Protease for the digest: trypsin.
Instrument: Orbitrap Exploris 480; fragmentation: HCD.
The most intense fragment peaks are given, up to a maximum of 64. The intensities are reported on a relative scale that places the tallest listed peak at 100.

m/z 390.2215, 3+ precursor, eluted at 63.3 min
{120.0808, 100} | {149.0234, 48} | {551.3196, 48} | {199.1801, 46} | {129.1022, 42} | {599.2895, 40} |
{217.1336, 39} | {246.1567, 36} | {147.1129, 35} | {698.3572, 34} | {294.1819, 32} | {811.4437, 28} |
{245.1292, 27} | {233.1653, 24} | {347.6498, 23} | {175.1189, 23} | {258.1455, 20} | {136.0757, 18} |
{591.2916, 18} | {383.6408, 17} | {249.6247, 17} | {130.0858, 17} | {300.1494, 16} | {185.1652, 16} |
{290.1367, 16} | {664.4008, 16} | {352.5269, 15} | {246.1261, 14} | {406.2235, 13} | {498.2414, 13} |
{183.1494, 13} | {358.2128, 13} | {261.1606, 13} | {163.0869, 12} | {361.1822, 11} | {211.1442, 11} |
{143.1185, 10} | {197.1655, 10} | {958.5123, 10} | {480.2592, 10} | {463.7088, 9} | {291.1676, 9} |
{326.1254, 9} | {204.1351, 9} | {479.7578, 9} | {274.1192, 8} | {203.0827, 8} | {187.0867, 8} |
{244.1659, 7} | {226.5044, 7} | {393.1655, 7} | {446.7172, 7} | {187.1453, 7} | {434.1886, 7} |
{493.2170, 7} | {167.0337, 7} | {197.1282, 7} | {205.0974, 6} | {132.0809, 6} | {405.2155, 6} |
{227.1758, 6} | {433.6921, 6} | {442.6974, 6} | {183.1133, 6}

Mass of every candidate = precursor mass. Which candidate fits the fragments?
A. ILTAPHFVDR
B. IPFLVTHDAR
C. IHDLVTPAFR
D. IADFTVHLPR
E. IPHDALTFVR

B (IPFLVTHDAR). Count the b and y ions that match: 2 for A, 14 for B, 1 for C, 2 for D and 4 for E.

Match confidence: near certain, 99%
Marked peaks: {"175.1189": "y1", "246.1567": "y2", "361.1822": "y3", "498.2414": "y4", "249.6247": "y4 2+", "599.2895": "y5", "300.1494": "y5 2+", "698.3572": "y6", "811.4437": "y7", "406.2235": "y7 2+", "958.5123": "y8", "479.7578": "y8 2+", "352.5269": "y9 3+", "211.1442": "b2", "358.2128": "b3", "183.1494": "a2", "120.0808": "immonium F", "480.2592": "y8 2+ 13C"}